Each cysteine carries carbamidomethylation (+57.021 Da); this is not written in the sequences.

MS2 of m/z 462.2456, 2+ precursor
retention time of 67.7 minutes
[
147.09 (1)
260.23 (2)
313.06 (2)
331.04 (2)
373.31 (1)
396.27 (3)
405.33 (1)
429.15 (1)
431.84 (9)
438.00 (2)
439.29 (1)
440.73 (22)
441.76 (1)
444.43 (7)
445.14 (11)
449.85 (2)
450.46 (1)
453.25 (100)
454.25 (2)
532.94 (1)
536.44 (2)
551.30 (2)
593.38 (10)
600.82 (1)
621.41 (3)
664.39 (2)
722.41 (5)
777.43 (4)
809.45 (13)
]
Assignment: (+43.01)-ASEGYILK
Match probability: 0.85
Alternatives: another sequence or form (0.15)
Modified residues: carbamylation on the N-terminus
Molecular formula: C41H66N10O14
Theoretical neutral mass: 922.4760 Da
Precursor mass error: +0.7 ppm
Share of listed intensity explained: 68%
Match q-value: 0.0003
From protein: Iron-sulfur cluster assembly protein SufD (sufD, O32165)
Organism: Bacillus subtilis
Measured neutral mass: 922.477 Da
Ions assigned: 147.09 y1, 260.23 y2, 313.06 b3-H2O, 373.31 y3, 396.27 y7-H2O++, 453.25 parent-H2O++, 536.44 y4, 593.38 y5, 664.39 b6, 722.41 y6, 777.43 b7, 809.45 y7

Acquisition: Derived from Bacillus subtilis subsp. subtilis str. 168. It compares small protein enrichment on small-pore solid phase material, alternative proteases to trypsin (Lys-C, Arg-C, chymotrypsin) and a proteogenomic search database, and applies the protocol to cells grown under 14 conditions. Protease: trypsin. Acquired with CID fragmentation. Fragments were measured at unit resolution, so match them within 0.5 m/z.